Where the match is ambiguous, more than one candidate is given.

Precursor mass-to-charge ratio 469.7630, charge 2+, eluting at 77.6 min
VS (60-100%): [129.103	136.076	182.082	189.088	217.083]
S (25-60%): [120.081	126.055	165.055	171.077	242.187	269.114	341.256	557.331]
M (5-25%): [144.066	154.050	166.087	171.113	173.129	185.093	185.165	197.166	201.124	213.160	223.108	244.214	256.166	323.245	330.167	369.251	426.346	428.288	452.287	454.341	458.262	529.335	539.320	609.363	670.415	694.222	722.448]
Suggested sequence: SELKVLSY, probability 99%
Elemental formula: C43H71N9O14
Explained intensity: 62%
Bond coverage: 6 of 7
Protein's organism: Homo sapiens
Matched peaks: 182.082 (y1); 269.114 (y2); 609.363 (y5); 722.448 (y6); 217.083 (b2); 330.167 (b3); 458.262 (b4); 557.331 (b5); 670.415 (b6); 539.320 (b5-H2O); 189.088 (a2); 529.335 (a5); 173.129 (internal LS-CO); 185.165 (internal VL-CO); 201.124 (internal LS); 213.160 (internal VL); 242.187 (internal LK); 341.256 (internal LKV); 428.288 (internal KVLS); 454.341 (internal LKVL); 136.076 (imm. Y)

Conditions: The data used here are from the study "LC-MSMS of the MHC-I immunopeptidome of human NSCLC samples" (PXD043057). Sample source (organism): Homo sapiens. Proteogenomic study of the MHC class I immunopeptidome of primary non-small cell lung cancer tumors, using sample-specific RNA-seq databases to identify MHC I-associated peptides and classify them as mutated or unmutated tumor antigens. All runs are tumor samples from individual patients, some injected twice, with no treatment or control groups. Frozen tumor tissue homogenized in CHAPS lysis buffer; MHC I complexes immunoprecipitated with W6/32 antibody beads, acid-eluted, peptides desalted on C18 stage tips; label-free nanoLC-MS/MS (C18, positive mode) on Q Exactive HF or Orbitrap Exploris 480. Experimental condition: material: lung tumor tissue; clinical group: non-small cell lung carcinoma; extract: MHC class I immunoprecipitation (W6/32), eluted peptides. No protease was used to prepare these peptides.